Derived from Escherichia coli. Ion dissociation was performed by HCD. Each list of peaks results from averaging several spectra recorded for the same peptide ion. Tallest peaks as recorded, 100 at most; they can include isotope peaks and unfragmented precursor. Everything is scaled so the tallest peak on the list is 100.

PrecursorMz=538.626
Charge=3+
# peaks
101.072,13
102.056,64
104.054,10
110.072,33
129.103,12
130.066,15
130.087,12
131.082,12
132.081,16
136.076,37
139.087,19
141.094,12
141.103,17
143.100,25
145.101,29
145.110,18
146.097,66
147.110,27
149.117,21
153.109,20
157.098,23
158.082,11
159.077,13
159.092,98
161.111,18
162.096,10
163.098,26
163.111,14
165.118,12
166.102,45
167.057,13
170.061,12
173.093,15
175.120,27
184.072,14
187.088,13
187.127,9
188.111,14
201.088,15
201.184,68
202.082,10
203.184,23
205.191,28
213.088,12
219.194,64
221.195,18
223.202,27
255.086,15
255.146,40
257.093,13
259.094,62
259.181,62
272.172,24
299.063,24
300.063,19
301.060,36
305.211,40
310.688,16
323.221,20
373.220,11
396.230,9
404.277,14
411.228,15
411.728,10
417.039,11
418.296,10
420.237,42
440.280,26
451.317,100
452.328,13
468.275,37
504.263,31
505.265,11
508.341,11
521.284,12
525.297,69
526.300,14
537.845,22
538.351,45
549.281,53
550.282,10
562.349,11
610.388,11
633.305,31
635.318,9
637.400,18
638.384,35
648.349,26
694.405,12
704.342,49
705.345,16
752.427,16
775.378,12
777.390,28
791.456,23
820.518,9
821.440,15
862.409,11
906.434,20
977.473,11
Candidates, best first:
* [+304.2054]-DEVEEAWK[+304.2054] [99%]
Formula: C58[13C]14H112N16[15N]2O23 | Calculated monoisotopic mass: 1612.8558 Da | Share of listed intensity explained: 23% | Backbone bonds with an ion: 7 of 7 | Source protein: Glucose-6-phosphate 1-dehydrogenase (zwf, P0AC53) | Location: 440-447
Peak labels: imm. E = 102.06, imm. W = 159.09, intact tag = 305.21, y(2)-NH3 2+ = 310.69, b(1) = 420.24, y(1) = 451.32, y(1) 13C = 452.33, a(2) = 521.28, b(2) = 549.28, b(2) 13C = 550.28, y(2) = 637.40, b(3) = 648.35, b(4) = 777.39, b(5) = 906.43, b(6) = 977.47